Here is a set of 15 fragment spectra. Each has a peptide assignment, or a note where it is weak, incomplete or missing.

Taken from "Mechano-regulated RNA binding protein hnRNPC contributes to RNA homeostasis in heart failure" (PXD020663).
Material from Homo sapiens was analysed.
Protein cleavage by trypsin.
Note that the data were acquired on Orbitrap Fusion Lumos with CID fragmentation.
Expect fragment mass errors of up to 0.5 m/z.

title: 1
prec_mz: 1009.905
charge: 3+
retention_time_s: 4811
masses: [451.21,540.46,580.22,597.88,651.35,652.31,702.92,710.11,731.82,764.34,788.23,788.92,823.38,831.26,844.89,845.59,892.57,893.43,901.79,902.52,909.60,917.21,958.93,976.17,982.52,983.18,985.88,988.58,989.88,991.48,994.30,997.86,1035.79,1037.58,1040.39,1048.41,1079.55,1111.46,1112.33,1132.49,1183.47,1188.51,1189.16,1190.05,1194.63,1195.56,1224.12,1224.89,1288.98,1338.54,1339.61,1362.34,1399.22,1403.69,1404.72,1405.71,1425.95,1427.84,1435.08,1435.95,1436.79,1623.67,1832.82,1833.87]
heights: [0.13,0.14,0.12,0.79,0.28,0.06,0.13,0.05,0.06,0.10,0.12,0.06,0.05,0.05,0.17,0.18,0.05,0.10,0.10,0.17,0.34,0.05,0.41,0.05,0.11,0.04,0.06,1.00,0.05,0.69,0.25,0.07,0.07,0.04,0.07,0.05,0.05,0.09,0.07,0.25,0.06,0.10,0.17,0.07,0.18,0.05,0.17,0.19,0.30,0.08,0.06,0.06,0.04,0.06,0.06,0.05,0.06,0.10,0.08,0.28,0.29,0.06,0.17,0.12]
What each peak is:
451.21,y1
580.22,y2
651.35,y3
764.34,y4
893.43,y5
1040.39,y6
1111.46,y7
1338.54,y9
1832.82,y14
917.21,y14++
1079.55,b4
540.46,b4++
1194.63,b5
597.88,b5++
702.92,b7++
788.23,b9++
844.89,b10++
901.79,b11++
958.93,b12++
994.30,b13++
1132.49,b15++
1189.16,b16++
1224.12,b17++
1288.98,b18++
652.31,y3 isotope
1112.33,y7 isotope
1195.56,b5 isotope
1339.61,y9 isotope
1833.87,y14 isotope
Candidate sequences: {"[TMTpro]-LNK[TMTpro]DDPIGNINLAM[Oxidation]EIAEK[TMTpro] at M+1": "more likely than not, 65%", "[TMTpro]-LNK[TMTpro]DDPIGN[Deamidated]INLAM[Oxidation]EIAEK[TMTpro]": "less likely, 15%", "[TMTpro]-LNK[TMTpro]DDPIGNIN[Deamidated]LAM[Oxidation]EIAEK[TMTpro]": "less likely, 10%"}
Protein's organism: Homo sapiens

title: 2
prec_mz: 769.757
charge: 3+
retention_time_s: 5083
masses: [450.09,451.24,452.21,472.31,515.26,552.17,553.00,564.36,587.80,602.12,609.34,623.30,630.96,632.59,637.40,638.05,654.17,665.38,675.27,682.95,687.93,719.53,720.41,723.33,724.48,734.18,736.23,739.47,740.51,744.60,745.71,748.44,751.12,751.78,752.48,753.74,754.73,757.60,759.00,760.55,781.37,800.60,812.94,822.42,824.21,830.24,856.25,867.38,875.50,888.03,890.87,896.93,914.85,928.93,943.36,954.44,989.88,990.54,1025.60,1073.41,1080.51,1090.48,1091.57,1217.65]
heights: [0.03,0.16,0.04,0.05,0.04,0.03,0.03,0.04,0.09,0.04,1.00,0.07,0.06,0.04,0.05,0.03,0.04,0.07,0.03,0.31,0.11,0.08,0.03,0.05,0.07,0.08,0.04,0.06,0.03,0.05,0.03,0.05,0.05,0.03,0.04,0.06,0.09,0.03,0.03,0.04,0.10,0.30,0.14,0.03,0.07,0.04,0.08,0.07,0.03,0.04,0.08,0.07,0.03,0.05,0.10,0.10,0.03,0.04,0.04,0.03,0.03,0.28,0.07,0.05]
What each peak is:
451.24,y1
564.36,y2
1217.65,y8
609.34,y8++
682.95,y9++
739.47,y10++
812.94,y11++
954.44,y14++
1025.60,y16++
830.24,b9
943.36,b10
1090.48,b11
452.21,y1 isotope
1091.57,b11 isotope
Candidate sequences: {"GTVAAPSVFIFPPSDEQLK[TMTpro]": "almost certain, 99%"}
Modified residues: a TMTpro tag on K19 | Theoretical neutral mass: 2306.2483 Da | Bond coverage: 8 of 18 | Protein's organism: Homo sapiens

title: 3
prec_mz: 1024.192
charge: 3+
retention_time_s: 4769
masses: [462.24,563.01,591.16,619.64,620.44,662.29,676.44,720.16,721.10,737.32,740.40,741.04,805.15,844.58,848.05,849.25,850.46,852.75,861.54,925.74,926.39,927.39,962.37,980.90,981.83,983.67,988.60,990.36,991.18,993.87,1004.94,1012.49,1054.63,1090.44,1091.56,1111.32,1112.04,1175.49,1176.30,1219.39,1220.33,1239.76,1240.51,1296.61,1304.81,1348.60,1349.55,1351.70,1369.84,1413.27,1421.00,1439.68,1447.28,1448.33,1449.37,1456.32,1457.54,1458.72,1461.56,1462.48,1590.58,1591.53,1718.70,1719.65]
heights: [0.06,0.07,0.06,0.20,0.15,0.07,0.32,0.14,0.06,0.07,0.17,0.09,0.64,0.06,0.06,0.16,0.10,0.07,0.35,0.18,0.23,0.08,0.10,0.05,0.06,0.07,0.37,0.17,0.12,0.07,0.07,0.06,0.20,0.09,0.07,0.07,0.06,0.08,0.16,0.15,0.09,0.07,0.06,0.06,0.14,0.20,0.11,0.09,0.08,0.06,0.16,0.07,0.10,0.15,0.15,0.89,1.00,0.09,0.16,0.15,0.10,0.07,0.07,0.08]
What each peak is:
462.24,y4
591.16,y5
720.16,y6
849.25,y7
962.37,y8
1090.44,y9
1219.39,y10
1348.60,y11
1461.56,y12
1590.58,y13
1718.70,y14
737.32,b1
563.01,b4++
619.64,b5++
1351.70,b6
676.44,b6++
740.40,b7++
805.15,b8++
861.54,b9++
926.39,b10++
990.36,b11++
1054.63,b12++
1111.32,b13++
1175.49,b14++
1304.81,b16++
1448.33,b19++
721.10,y6 isotope
1091.56,y9 isotope
1220.33,y10 isotope
1349.55,y11 isotope
1462.48,y12 isotope
1591.53,y13 isotope
1719.65,y14 isotope
Candidate sequences: {"[TMTpro]-K[TMTpro]MQQNIQELEEQLEEEESAR at M+1": "highly likely, 90%"}
Modified residues: a TMTpro tag on the N-terminus and a TMTpro tag on K1 | Theoretical neutral mass: 3068.5581 Da | Bond coverage: 15 of 19 | Protein's organism: Homo sapiens

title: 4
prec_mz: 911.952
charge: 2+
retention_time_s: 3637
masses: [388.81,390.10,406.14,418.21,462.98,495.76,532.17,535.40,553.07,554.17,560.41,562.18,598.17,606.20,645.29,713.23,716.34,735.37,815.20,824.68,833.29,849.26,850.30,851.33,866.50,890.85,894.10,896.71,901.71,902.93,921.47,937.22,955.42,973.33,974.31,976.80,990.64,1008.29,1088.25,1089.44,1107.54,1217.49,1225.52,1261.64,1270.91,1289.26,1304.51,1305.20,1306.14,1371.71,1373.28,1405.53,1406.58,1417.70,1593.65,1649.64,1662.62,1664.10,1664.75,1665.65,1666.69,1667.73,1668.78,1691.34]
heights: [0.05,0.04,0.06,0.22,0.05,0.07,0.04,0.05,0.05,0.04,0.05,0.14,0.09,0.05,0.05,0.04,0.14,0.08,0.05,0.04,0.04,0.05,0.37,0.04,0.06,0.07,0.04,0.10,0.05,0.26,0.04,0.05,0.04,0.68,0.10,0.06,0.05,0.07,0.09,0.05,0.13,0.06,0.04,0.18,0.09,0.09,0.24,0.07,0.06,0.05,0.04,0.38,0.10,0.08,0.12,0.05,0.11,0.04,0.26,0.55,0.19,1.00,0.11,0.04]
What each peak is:
406.14,y3
553.07,y4
716.34,y5
815.20,y6
973.33,y8
1088.25,y9
1217.49,y10
1304.51,y11
1405.53,y12
418.21,b1
606.20,b3
735.37,b4
850.30,b5
1107.54,b8
1417.70,b10
955.42,y8-H2O
390.10,a1
902.93,p-H2O++
851.33,b5 isotope
974.31,y8 isotope
1406.58,y12 isotope
Candidate sequences: {"[TMTpro]-LTSEDSAVYFC[Carbamidomethyl]AR": "almost certain, 99%"}
Modified residues: a TMTpro tag on the N-terminus and carbamidomethylation on C11 | Theoretical neutral mass: 1821.8892 Da | Bond coverage: 9 of 12

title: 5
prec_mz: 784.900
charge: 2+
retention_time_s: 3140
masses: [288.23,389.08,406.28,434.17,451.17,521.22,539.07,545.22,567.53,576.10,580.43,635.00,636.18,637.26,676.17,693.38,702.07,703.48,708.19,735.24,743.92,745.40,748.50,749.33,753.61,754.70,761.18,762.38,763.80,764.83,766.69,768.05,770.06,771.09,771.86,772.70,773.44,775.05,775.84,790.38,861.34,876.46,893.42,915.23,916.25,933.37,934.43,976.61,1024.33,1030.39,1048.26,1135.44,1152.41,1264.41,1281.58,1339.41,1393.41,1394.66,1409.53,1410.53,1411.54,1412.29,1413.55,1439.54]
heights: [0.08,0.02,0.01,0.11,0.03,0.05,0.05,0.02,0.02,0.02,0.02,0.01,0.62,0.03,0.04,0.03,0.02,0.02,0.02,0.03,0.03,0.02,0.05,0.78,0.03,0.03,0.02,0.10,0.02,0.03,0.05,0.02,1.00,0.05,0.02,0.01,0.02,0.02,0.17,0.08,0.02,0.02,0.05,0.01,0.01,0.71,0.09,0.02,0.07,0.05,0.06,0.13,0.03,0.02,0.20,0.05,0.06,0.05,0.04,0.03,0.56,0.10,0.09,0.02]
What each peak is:
288.23,y2
545.22,y5
933.37,y9
1048.26,y10
1135.44,y11
434.17,b1
521.22,b2
636.18,b3
693.38,b4
893.42,b6
1024.33,b7
1152.41,b9
1281.58,b10
1394.66,b11
1030.39,y10-H2O
775.84,p-H2O++
637.26,b3 isotope
934.43,y9 isotope
Candidate sequences: {"[TMTpro]-ESN[Deamidated]GTVMGAELR": "almost certain, 99%"}
Modified residues: a TMTpro tag on the N-terminus and deamidation on N3 | Theoretical neutral mass: 1567.7837 Da | Bond coverage: 9 of 11 | Protein's organism: Homo sapiens

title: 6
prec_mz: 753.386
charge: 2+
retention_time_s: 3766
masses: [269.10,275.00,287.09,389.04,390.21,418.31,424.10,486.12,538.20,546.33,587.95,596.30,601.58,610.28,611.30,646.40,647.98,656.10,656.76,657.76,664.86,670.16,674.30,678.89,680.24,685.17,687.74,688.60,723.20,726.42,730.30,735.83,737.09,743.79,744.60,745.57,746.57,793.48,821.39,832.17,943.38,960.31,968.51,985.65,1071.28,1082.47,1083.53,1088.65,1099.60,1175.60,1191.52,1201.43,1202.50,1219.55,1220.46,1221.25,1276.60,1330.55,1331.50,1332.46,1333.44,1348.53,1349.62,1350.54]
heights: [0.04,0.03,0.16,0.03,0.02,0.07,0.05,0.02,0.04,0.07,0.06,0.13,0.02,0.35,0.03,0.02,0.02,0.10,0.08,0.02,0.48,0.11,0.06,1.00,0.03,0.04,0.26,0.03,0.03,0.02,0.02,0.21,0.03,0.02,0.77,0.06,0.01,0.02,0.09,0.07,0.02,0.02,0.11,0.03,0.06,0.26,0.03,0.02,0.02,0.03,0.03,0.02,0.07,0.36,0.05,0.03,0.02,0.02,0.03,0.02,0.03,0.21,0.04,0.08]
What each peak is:
287.09,y2
424.10,y3
538.20,y4
685.17,y5
832.17,y6
960.31,y7
418.31,b1
546.33,b2
674.30,b3
821.39,b4
968.51,b5
1082.47,b6
1219.55,b7
610.28,b7++
678.89,b8++
269.10,y2-H2O
1071.28,y8-NH3
1202.50,b7-NH3
646.40,a3
744.60,p-H2O++
1083.53,b6 isotope
1220.46,b7 isotope
Candidate sequences: {"[TMTpro]-LQQFFNHHM": "almost certain, 99%"}
Modified residues: a TMTpro tag on the N-terminus | Theoretical neutral mass: 1504.7570 Da | Bond coverage: 8 of 8

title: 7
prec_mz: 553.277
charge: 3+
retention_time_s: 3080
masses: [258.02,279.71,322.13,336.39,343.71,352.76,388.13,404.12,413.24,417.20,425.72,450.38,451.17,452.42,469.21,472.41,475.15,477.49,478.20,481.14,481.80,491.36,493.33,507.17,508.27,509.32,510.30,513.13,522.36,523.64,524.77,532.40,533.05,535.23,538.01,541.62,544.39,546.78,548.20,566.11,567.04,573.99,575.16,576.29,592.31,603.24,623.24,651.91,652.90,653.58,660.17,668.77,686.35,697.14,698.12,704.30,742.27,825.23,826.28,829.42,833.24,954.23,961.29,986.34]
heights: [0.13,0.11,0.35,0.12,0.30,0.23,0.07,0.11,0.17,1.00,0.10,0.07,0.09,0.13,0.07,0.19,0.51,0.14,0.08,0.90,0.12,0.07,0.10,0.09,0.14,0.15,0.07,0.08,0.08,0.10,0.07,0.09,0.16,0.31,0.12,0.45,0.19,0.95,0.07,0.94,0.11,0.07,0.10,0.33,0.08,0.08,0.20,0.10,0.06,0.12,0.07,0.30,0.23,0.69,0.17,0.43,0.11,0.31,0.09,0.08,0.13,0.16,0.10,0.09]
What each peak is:
322.13,y2
451.17,y3
566.11,y4
697.14,y5
825.23,y6
413.24,y6++
954.23,y7
477.49,y7++
541.62,y8++
592.31,y9++
475.15,b2
576.29,b3
704.30,b4
417.20,b5++
481.14,b6++
546.78,b7++
668.77,b9++
742.27,b10++
686.35,b4-H2O
567.04,y4 isotope
698.12,y5 isotope
826.28,y6 isotope
Candidate sequences: {"[TMTpro]-GITQEQMN[Deamidated]EFR": "highly likely, 95%"}
Modified residues: a TMTpro tag on the N-terminus and deamidation on N8 | Theoretical neutral mass: 1656.8102 Da | Bond coverage: 9 of 10 | Protein's organism: Homo sapiens

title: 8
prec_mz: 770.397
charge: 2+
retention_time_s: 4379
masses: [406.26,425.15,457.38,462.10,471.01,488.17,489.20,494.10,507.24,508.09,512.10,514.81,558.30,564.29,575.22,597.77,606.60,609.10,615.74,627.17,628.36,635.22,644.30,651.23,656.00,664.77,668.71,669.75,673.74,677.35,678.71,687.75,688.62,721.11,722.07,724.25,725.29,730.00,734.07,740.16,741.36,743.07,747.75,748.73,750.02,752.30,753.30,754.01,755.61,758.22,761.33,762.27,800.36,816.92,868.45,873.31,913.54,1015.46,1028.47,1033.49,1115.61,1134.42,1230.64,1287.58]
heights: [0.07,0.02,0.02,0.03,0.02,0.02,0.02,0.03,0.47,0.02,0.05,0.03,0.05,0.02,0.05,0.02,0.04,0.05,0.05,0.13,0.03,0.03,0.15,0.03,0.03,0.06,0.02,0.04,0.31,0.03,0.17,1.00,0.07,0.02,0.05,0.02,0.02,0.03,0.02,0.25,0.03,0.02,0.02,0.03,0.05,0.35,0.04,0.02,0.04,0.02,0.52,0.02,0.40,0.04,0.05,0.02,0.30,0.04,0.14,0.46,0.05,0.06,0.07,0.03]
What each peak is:
425.15,y4
512.10,y5
627.17,y6
740.16,y7
1033.49,y10
1134.42,y11
406.26,b1
507.24,b2
800.36,b5
913.54,b6
1028.47,b7
1115.61,b8
1230.64,b9
1287.58,b10
494.10,y5-H2O
609.10,y6-H2O
1015.46,y10-H2O
489.20,b2-H2O
761.33,p-H2O++
508.09,b2 isotope
628.36,y6 isotope
Candidate sequences: {"[TMTpro]-TTPPVLDSDGSF": "almost certain, 99%"}
Modified residues: a TMTpro tag on the N-terminus | Theoretical neutral mass: 1538.7789 Da | Bond coverage: 8 of 11

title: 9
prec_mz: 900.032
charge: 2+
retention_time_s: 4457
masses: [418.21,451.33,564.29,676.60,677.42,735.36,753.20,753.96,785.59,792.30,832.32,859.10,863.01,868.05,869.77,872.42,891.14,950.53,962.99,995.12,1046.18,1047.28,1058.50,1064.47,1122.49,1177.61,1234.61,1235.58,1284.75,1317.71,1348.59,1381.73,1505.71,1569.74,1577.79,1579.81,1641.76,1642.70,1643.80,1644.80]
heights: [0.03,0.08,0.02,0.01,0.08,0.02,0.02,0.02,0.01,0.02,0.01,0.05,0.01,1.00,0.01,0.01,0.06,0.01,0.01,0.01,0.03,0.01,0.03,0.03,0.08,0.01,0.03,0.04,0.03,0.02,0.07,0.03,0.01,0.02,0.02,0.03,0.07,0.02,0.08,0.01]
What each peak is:
451.33,y1
564.29,y2
677.42,y3
792.30,y4
1064.47,y7
1234.61,y9
1381.73,y10
418.21,b1
735.36,b4
1122.49,b8
1235.58,b9
1348.59,b10
891.14,p-H2O++
Candidate sequences: {"[TMTpro]-LM[Oxidation]GLNSADLLK[TMTpro]": "almost certain, 99%"}
Modified residues: a TMTpro tag on the N-terminus, oxidation on M2 and a TMTpro tag on K11 | Theoretical neutral mass: 1798.0520 Da | Bond coverage: 7 of 10

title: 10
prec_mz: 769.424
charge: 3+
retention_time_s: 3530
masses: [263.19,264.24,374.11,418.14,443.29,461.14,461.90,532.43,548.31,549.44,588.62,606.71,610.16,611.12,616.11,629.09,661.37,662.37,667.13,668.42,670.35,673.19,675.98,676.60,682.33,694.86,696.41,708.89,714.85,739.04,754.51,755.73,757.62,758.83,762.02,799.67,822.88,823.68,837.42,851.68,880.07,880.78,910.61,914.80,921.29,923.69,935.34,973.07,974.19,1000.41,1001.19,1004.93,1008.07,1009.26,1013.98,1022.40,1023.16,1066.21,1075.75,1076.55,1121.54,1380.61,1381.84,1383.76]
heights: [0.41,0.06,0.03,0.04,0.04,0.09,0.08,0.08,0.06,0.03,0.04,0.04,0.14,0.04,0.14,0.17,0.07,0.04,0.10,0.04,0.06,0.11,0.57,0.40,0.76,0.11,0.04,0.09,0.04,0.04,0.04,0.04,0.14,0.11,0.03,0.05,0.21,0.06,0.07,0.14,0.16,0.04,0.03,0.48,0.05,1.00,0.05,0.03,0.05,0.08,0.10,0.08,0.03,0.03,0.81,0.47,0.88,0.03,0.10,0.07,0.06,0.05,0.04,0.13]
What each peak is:
263.19,y2
461.14,y4
548.31,y5
532.43,b4++
694.86,b7++
822.88,b9++
880.07,b11++
923.69,b12++
616.11,b12+++
1022.40,b14++
682.33,b14+++
443.29,y4-H2O
914.80,b12-H2O++
851.68,b2 or b10++
1013.98,b14-H2O++ or b14-NH3++
Candidate sequences: {"[TMTpro]-K[TMTpro]NVLGHMQQGGSPTPF": "almost certain, 99%"}
Modified residues: a TMTpro tag on the N-terminus and a TMTpro tag on K1 | Theoretical neutral mass: 2305.2498 Da | Bond coverage: 6 of 15 | Protein's organism: Homo sapiens

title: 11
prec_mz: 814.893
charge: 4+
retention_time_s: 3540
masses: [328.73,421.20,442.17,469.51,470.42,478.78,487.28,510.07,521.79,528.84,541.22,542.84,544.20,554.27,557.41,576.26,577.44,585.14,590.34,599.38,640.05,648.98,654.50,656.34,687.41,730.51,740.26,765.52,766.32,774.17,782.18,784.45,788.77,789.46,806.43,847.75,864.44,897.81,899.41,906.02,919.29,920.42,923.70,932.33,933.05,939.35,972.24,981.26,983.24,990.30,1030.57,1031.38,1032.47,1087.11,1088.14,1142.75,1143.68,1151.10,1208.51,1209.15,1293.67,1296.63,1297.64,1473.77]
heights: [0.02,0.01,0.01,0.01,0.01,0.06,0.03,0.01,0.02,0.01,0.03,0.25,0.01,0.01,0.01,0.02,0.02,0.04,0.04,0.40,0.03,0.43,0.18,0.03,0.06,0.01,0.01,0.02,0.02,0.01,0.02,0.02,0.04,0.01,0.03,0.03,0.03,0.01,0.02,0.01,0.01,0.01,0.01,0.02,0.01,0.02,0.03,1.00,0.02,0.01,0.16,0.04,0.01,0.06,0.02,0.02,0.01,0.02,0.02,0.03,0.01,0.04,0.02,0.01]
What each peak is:
487.28,y14+++
847.75,y16++
981.26,y19++
654.50,y19+++
1030.57,y20++
687.41,y20+++
1087.11,y21++
1151.10,y22++
541.22,b2
656.34,b3
478.78,b6++
542.84,b7++
599.38,b8++
1296.63,b9
648.98,b9++
1297.64,b9 isotope
Candidate sequences: {"[TMTpro]-HVN[Deamidated]GQDQIVPGLYAC[Carbamidomethyl]GEAAC[Carbamidomethyl]ASVHGANR": "almost certain, 98%"}
Modified residues: a TMTpro tag on the N-terminus, deamidation on N3, carbamidomethylation on C15 and carbamidomethylation on C20 | Theoretical neutral mass: 3255.5474 Da | Bond coverage: 8 of 27 | Protein's organism: Homo sapiens

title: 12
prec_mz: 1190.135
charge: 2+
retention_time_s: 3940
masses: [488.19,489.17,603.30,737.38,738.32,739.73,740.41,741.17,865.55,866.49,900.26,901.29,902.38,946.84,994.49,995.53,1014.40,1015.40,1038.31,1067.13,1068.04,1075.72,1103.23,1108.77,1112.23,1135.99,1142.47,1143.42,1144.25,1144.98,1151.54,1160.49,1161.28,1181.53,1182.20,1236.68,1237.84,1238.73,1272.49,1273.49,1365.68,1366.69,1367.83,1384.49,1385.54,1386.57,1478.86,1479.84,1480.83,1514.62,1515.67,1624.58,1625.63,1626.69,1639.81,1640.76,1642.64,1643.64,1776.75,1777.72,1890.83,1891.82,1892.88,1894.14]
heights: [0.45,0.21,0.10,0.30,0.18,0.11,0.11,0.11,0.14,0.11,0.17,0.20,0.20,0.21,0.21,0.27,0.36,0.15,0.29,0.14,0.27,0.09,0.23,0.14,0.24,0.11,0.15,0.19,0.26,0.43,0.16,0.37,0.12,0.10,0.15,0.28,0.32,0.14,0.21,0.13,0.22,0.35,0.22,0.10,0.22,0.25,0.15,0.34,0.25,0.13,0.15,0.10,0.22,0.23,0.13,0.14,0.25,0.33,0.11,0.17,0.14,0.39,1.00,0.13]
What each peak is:
488.19,y4
603.30,y5
900.26,y7
1142.47,y9
1384.49,y11
1642.64,y13
737.38,b1
866.49,b2
995.53,b3
1237.84,b5
1366.69,b6
1479.84,b7
1639.81,b8
1776.75,b9
1891.82,b10
1103.23,b13++
1625.63,y13-NH3
740.41,y6 or b7++
738.32,b1 isotope
1238.73,b5 isotope
1367.83,b6 isotope
1480.83,b7 isotope
1626.69,y13-NH3 isotope
1640.76,b8 isotope
Candidate sequences: {"[TMTpro]-K[TMTpro]Q[Deamidated]ELEEIC[Carbamidomethyl]HDLEAR": "more likely than not, 80%", "[TMTpro]-K[TMTpro]QELEEIC[Carbamidomethyl]HDLEAR at M+1": "less likely, 10%"}
Deamidation and a 13C precursor both add about 1 Da.
Protein's organism: Homo sapiens

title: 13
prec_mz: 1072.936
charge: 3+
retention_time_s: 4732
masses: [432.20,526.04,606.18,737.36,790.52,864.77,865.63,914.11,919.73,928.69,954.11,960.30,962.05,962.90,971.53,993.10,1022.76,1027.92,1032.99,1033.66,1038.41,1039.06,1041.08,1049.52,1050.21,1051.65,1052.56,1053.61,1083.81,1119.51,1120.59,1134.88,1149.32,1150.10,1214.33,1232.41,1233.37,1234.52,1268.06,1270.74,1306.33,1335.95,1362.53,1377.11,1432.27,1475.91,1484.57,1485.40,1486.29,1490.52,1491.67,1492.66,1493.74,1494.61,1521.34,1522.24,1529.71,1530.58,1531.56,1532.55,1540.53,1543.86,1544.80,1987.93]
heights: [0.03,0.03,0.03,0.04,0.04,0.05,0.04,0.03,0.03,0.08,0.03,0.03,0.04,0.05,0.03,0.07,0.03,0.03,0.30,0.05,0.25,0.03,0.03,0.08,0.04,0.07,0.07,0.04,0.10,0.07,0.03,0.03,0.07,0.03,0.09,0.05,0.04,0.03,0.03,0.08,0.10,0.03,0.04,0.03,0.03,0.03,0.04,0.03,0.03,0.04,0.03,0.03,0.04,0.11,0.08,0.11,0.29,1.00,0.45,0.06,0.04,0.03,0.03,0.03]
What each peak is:
432.20,y4
606.18,y6
790.52,y8
1119.51,y11
1232.41,y12
1490.52,y14
962.05,y15++
1051.65,b4
1049.52,b10++
1149.32,b12++
1521.34,b20++
1033.66,b4-H2O
1120.59,y11 isotope
1233.37,y12 isotope
1491.67,y14 isotope
Candidate sequences: {"[TMTpro]-K[TMTpro]QADLEK[TMTpro]EELAEELASSLSGR at M+1": "about even, 50%", "[TMTpro]-K[TMTpro]Q[Deamidated]ADLEK[TMTpro]EELAEELASSLSGR": "about even, 40%"}
Deamidation and a 13C precursor both add about 1 Da.
Protein's organism: Homo sapiens

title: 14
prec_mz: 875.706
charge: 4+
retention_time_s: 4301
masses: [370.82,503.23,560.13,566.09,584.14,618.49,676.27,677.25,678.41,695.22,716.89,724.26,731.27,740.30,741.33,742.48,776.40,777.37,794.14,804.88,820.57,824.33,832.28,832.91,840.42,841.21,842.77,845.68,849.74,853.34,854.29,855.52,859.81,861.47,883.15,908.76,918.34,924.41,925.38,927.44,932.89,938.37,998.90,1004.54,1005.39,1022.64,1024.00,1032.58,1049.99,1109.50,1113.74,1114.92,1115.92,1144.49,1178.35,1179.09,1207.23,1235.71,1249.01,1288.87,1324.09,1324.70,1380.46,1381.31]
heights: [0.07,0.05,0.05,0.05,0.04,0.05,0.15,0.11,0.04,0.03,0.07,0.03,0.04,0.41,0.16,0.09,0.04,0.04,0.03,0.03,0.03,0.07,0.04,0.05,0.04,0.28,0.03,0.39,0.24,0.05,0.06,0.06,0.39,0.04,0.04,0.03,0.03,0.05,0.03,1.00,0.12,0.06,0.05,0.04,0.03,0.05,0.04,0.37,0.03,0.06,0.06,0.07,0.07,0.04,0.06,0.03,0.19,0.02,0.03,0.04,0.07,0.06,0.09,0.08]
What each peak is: no assignments
Candidate sequences: unidentified

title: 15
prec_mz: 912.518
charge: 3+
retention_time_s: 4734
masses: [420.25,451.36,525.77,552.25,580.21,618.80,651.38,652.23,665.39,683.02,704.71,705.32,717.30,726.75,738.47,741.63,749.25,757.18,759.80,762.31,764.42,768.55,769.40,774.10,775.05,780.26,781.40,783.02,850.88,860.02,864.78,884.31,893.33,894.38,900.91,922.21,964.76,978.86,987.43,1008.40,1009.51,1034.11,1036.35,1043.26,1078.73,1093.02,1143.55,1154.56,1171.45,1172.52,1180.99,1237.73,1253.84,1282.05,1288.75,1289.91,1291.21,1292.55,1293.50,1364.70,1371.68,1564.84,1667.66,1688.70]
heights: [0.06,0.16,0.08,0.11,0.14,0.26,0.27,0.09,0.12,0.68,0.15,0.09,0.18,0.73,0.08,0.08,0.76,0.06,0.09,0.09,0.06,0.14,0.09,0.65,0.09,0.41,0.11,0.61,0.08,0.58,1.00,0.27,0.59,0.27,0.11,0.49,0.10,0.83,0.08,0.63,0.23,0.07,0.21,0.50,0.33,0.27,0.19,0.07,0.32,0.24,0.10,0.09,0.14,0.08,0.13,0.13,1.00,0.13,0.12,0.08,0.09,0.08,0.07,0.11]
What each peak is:
580.21,y2
651.38,y3
780.26,y4
893.33,y5
1008.40,y6
1171.45,y7
1371.68,y9
964.76,y13++
1180.99,y14++
525.77,b4++
618.80,b5++
1364.70,b6
683.02,b6++
726.75,b7++
1564.84,b8
783.02,b8++
864.78,b9++
922.21,b10++
978.86,b11++
1043.26,b12++
1078.73,b13++
1143.55,b14++
762.31,y4-H2O
1154.56,y7-NH3
1667.66,y11-H2O
717.30,b7-H2O++
1034.11,b12-H2O++
652.23,y3 isotope
781.40,y4 isotope
894.38,y5 isotope
1009.51,y6 isotope
1172.52,y7 isotope
Candidate sequences: {"[TMTpro]-AK[TMTpro]ELWQSIYN[Deamidated]LEAEK[TMTpro]": "almost certain, 98%"}
Modified residues: a TMTpro tag on the N-terminus, a TMTpro tag on K2, deamidation on N10 and a TMTpro tag on K15 | Theoretical neutral mass: 2734.5363 Da | Bond coverage: 13 of 14 | Protein's organism: Homo sapiens